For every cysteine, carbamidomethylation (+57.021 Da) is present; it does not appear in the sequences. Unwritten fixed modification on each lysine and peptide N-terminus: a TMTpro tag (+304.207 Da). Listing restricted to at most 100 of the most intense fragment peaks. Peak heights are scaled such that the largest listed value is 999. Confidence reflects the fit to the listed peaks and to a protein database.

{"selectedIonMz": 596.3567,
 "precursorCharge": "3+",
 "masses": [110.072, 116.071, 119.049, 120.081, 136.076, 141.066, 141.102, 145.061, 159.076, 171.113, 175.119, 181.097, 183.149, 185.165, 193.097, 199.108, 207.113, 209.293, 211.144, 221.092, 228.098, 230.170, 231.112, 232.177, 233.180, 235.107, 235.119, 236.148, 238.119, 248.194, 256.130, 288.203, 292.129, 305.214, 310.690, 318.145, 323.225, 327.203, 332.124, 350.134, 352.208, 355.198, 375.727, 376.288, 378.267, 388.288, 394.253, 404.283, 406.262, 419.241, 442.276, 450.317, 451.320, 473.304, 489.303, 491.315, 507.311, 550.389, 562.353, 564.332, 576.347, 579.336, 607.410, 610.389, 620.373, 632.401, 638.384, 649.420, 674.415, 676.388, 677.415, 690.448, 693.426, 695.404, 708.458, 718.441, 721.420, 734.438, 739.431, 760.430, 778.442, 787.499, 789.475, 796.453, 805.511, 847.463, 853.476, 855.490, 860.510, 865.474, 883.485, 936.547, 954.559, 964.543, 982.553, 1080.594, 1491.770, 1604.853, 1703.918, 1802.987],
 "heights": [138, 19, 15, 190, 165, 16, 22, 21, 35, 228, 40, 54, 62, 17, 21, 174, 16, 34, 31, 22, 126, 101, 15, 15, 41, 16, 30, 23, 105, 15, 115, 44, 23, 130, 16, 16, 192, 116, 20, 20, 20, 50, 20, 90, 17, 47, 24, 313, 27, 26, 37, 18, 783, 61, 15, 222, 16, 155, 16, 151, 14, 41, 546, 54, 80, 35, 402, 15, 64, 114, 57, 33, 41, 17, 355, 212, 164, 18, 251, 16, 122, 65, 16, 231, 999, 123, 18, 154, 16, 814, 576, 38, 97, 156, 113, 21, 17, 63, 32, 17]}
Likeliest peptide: VSFTGSVPTGVK (firm, 99%)
Modifications: only the fixed ones | Theoretical neutral mass: 1786.0486 Da | Precursor error: -0.2 ppm | Matched intensity: 74% | Backbone bonds with an ion: 11 of 11 | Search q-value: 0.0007 | Source protein: 4-trimethylaminobutyraldehyde dehydrogenase isoform X1 (ALDH9A1, A0A9F2WJ41) | Observed mass: 1786.048 Da
Matched peaks: y1 +K 451.32, y2 +V 550.39, y3 +G 607.41, y4 +T 708.46, y5 +P 805.51, b1 +V 404.28, b2 +S 491.32, b3 +F 638.38, b4 +T 739.43, b5 +G 796.45, b6 +S 883.49, b7 +V 982.55, y4-H2O 690.45, y5-H2O 787.50, y5-H2O++ 394.25, b2-H2O 473.30, b3-H2O 620.37, b4-H2O 721.42, b5-H2O 778.44, b6-H2O 865.47, b7-H2O 964.54, a1 376.29, a3 610.39, a6 855.49, a7 954.56, int. TG-H2O 141.07, int. GS 145.06, int. TG 159.08, int. PT-CO 171.11, int. PT-H2O 181.10, int. PT 199.11, int. SF-CO 207.11, int. SF 235.11, int. PTG-H2O 238.12, int. PTG 256.13, int. VPTG 355.20, immonium F 120.08, cleaved tag 305.21

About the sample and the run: This one is from Python bivittatus. Conditions of this sample: material: heart ventricle tissue; mixed: pooled feeding timepoints (TMT multiplex). Proteolytic enzyme: trypsin. Spectra were acquired on Q Exactive HF-X. Fragment peaks have been charge-reduced to 1+ wherever their charge could be determined.